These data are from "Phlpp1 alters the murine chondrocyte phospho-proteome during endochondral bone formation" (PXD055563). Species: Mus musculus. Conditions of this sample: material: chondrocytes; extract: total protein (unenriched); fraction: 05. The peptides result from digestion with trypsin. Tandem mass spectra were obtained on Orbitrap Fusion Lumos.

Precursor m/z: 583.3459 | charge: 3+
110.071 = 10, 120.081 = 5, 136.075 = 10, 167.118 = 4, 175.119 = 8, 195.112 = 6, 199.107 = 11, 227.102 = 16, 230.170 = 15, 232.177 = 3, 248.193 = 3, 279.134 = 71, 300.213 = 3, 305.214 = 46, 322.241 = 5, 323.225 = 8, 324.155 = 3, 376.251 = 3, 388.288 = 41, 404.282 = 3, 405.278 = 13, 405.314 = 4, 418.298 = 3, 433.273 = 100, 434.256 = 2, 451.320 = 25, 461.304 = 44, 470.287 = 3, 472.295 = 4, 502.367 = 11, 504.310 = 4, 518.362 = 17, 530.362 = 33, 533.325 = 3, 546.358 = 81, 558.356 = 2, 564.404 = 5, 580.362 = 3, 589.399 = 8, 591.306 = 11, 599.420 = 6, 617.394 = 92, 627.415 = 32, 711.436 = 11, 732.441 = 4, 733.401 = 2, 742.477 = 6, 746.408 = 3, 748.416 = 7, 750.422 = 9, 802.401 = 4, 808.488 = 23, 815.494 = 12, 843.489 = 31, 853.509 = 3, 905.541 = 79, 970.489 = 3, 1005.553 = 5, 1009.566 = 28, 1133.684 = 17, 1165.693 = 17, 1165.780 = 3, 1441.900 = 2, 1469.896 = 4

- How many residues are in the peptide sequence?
  A total of 10 residues.

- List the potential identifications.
  [TMTpro]-QIAPEPPK[TMTpro]PY, confident

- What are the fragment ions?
  136.08 is immonium Y | 167.12 is internal PP-CO | 195.11 is internal PP | 199.11 is internal PE-CO | 227.10 is internal PE | 279.13 is y2 | 305.21 is whole tag | 324.16 is internal PEP | 405.28 is a1 | 433.27 is b1 | 502.37 is internal PK[TMTpro]-CO | 518.36 is a2 | 530.36 is internal PK[TMTpro] | 546.36 is b2 | 589.40 is a3 | 617.39 is b3 | 627.42 is internal PPK[TMTpro] | 711.44 is y3 | 808.49 is y4 | 815.49 is a5 | 843.49 is b5 | 853.51 is internal PEPPK[TMTpro] | 905.54 is y5 | 1441.90 is a8 | 1469.90 is b8

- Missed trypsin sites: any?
  No.